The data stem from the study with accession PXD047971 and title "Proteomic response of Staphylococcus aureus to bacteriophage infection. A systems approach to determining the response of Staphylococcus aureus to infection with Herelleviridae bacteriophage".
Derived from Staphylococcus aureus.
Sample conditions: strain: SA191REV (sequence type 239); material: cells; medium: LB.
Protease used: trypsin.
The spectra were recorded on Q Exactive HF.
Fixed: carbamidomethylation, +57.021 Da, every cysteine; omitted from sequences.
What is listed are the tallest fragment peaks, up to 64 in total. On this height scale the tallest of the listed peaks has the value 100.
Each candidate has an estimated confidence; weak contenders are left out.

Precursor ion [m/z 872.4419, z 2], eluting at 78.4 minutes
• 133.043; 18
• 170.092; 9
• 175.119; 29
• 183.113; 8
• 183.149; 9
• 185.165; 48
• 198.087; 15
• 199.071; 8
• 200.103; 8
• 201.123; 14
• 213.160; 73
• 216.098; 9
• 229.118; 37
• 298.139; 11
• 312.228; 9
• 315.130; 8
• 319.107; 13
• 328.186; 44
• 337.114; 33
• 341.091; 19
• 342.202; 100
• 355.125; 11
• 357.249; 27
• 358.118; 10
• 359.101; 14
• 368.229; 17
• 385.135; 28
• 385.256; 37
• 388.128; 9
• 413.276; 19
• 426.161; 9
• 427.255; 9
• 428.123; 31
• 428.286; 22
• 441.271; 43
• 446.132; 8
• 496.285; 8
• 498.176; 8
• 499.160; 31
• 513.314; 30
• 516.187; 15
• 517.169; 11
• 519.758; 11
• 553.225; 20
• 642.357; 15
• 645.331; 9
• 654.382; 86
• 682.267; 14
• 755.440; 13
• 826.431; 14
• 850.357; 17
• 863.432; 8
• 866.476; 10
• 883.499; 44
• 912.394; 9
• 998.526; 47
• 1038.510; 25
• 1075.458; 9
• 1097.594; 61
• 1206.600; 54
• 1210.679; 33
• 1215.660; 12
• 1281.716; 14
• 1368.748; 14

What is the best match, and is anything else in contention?
QSCSAIVDQLEQPIR
Assignment confidence: 99%

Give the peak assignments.
133.043 (Imm-C(cam)); 175.119 (y1+); 198.087 (b2-H2O+); 199.071 (b2-NH3+); 216.098 (b2+); 319.107 (int(CSA)); 328.186 (int(IVD)); 358.118 (b3-H2O+); 359.101 (b3-NH3+); 368.229 (y3-NH3+); 385.256 (y3+); 446.132 (b4-NH3+); 496.285 (y4-NH3+); 513.314 (y4+); 516.187 (b5-H2O+); 517.169 (b5-NH3+); 642.357 (y5+); 755.440 (y6+); 863.432 (p-H2O++); 866.476 (y7-NH3+); 883.499 (y7+); 998.526 (y8+); 1097.594 (y9+); 1210.679 (y10+); 1281.716 (y11+); 1368.748 (y12+)